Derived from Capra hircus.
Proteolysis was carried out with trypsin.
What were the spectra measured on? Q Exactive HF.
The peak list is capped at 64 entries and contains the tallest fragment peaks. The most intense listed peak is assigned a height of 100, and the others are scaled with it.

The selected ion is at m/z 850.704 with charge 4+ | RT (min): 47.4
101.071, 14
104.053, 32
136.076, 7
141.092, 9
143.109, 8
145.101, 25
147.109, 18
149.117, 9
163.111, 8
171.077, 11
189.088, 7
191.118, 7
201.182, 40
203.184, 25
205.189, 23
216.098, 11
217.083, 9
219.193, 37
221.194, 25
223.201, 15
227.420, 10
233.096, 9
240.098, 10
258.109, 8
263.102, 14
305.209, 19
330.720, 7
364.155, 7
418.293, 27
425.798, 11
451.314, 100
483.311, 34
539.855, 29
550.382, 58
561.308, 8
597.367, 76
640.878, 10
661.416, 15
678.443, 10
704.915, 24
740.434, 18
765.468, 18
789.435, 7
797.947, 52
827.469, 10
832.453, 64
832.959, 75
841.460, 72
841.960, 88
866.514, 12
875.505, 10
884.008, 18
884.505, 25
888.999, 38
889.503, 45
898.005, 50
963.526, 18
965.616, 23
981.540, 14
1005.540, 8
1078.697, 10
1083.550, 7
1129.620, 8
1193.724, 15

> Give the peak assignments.
m/z 101.07: immonium Q
m/z 104.05: immonium M
m/z 216.10: internal SQ
m/z 233.10: internal MT
m/z 263.10: internal FD
m/z 305.21: whole tag
m/z 418.29: b1
m/z 425.80: b2^2
m/z 451.31: y1
m/z 483.31: b3^2
m/z 539.86: b4^2
m/z 550.38: y2
m/z 597.37: b5^2
m/z 640.88: b6^2
m/z 661.42: y3-NH3
m/z 678.44: y3
m/z 704.92: b7^2
m/z 740.43: b8^2
m/z 765.47: y4
m/z 789.44: b9-NH3^2
m/z 797.95: b9^2
m/z 832.45: b10-H2O^2
m/z 832.96: b10-NH3^2
m/z 841.46: b10^2
m/z 841.96: b10^2 iso1
m/z 866.51: y5
m/z 889.00: b11-H2O^2
m/z 889.50: b11-NH3^2
m/z 898.01: b11^2
m/z 963.53: b12^2
m/z 965.62: b3
m/z 981.54: y6
m/z 1005.54: b13-NH3^2
m/z 1078.70: b4
m/z 1193.72: b5

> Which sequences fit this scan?
(itraq8)-LK(itraq8)DLN(deam)SQADSLMTSSAFDTSQVK(itraq8)
Confidence: 0.99
Alternative assignments: none found

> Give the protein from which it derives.
Spectrin alpha chain, non-erythrocytic 1 (A0A8C2SGB4), residues 1719 to 1741; it is shared, with other genes numbering 4.

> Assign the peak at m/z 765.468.
The peak at m/z 765.468 belongs to y4, i.e. the last 4 residues (SQVK), charge 1+.

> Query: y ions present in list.
y1, y2, y3, y4, y5 and y6.

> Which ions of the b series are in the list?
b1, b2, b3, b4, b5, b6, b7, b8, b9, b10, b11 and b12.